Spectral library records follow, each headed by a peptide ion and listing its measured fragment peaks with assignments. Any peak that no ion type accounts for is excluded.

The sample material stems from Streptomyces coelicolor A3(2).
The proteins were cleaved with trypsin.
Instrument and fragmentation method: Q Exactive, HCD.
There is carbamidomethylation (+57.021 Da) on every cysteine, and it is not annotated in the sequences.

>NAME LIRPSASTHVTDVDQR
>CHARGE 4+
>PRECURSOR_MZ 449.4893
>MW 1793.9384
|peak_mz|abundance|label|
|---:|---:|---:|
|110.071|100|imm(H)|
|112.086|6|imm(R-17)|
|157.107|4|y1-18|
|158.091|7|y1-17|
|175.118|27|y1|
|199.179|6|a2|
|209.138|4|int. HV-28|
|237.133|4|int. HV|
|239.113|3|int. TH|
|270.189|5|int. IR|
|285.165|4|y2-18|
|286.147|10|y2-17|
|303.175|61|y2|
|383.274|3|b3|
|418.203|4|y3|
|482.267|3|b9^2|
|517.269|9|y4|
|632.296|4|y5|
|733.340|15|y6|
|798.476|4|a8|
|808.463|4|b8-18|
|826.473|6|b8|
|832.411|7|y7|
Confidence in the match: 98%

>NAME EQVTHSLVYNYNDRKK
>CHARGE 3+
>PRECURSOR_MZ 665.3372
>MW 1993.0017
|peak_mz|abundance|label|
|---:|---:|---:|
|102.055|6|a1|
|110.071|46|imm(H)|
|129.101|37|y1-18|
|130.085|22|y1-17|
|136.075|100|imm(Y)|
|147.112|21|y1|
|240.096|37|b2-18|
|241.080|11|b2-17|
|258.106|18|b2|
|326.145|12|int. THS|
|338.180|6|int. VTH|
|431.305|20|y3|
|546.328|9|y4|
|577.267|5|b5-18|
|643.352|5|y5-17|
|660.370|24|y5|
|700.353|5|y11^2|
|760.379|14|y12-17^2|
|777.382|16|b7-18|
|819.422|6|y13^2|
|823.430|20|y6|
|876.440|16|b8-18|
|920.451|5|y7-17|
|937.477|14|y7|
|1100.536|15|y8|
Confidence in the match: 99%

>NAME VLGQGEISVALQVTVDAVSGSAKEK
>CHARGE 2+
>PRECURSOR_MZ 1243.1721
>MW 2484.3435
|peak_mz|abundance|label|
|---:|---:|---:|
|101.071|11|imm(Q)|
|129.101|47|y1-18|
|171.111|9|int. LG|
|185.163|18|a2|
|186.086|17|int. GQ|
|213.157|12|b2|
|276.154|9|y2|
|286.139|12|int. VDA|
|299.168|32|int. LGQ|
|300.153|13|int. GEI|
|475.284|14|y4|
|566.285|15|b6-18|
|584.299|19|b6|
|619.340|16|y6|
|697.378|17|b7|
|706.367|100|y7|
|766.399|14|b8-18|
|784.411|12|b8|
|805.438|28|y8|
|876.476|63|y9|
|954.512|12|b10|
|991.507|59|y10|
|1090.562|15|y11|
|1137.091|9|y23^2|
|1191.620|93|y12|
|1290.679|62|y13|
|1418.726|34|y14|
|1531.820|36|y15|
|1602.849|72|y16|
|1701.920|14|y17|
|1788.921|39|y18|
Confidence in the match: 99%